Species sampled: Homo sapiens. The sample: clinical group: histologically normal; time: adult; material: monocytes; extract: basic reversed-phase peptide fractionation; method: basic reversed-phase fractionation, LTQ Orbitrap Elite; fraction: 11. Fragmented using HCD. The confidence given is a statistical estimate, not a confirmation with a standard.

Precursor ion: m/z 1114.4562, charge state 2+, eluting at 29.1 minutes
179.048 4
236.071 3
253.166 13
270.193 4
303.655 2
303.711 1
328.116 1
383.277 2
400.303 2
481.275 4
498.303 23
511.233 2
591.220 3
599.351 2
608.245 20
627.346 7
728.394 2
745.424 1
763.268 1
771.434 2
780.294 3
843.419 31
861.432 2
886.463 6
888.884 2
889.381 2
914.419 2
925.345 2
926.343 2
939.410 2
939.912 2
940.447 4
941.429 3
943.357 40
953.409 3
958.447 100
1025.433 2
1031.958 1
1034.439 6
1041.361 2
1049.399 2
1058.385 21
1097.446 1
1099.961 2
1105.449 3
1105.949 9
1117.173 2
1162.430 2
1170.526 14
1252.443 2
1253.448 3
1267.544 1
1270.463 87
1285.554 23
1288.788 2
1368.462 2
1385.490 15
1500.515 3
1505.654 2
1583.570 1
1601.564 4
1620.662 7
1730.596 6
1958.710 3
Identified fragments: 179.048 (y1 +C[Carbamidomethyl]) | 236.071 (y2 +G) | 608.245 (y5 +RES) | 780.294 (y7 +GD) | 943.357 (y8 +Y) | 1058.385 (y9 +D) | 1270.463 (y11 +PD) | 1385.490 (y12 +D) | 1500.515 (y13 +D) | 1601.564 (y14 +T) | 1730.596 (y15 +E) | 1958.710 (y17 +LD) | 270.193 (b2 +IR) | 383.277 (b3 +L) | 498.303 (b4 +D) | 627.346 (b5 +E) | 728.394 (b6 +T) | 843.419 (b7 +D) | 958.447 (b8 +D) | 1170.526 (b10 +PD) | 1285.554 (b11 +D) | 1620.662 (b14 +YGD) | 888.884 (b15++ +R) | 953.409 (b16++ +E) | 1025.433 (b18++ +SG) | 591.220 (y5-NH3) | 763.268 (y7-NH3) | 925.345 (y8-H2O) | 1041.361 (y9-NH3) | 1252.443 (y11-H2O) | 1253.448 (y11-NH3) | 1368.462 (y12-NH3) | 1049.399 (y18-NH3++) | 253.166 (b2-NH3) | 481.275 (b4-NH3) | 1267.544 (b11-H2O) | 599.351 (a5) | 1105.449 (prec-H2O++) | 1105.949 (prec-NH3++) | 328.116 (internal DDP) | 889.381 (b15++ isotope) | 926.343 (y8-H2O isotope)
Candidates: {"IRLDETDDPDDYGDRESGC[Carbamidomethyl]": "99%"}
PTMs: carbamidomethylation on C19
Elemental formula: C88H134N26O40S
Mass error: +0.3 ppm
Share of listed intensity explained: 90%
From protein: Calpain-1 catalytic subunit (CAPN1, P07384)
Residues: 399-417
Species: Homo sapiens
Precursor neutral mass: 2226.898 Da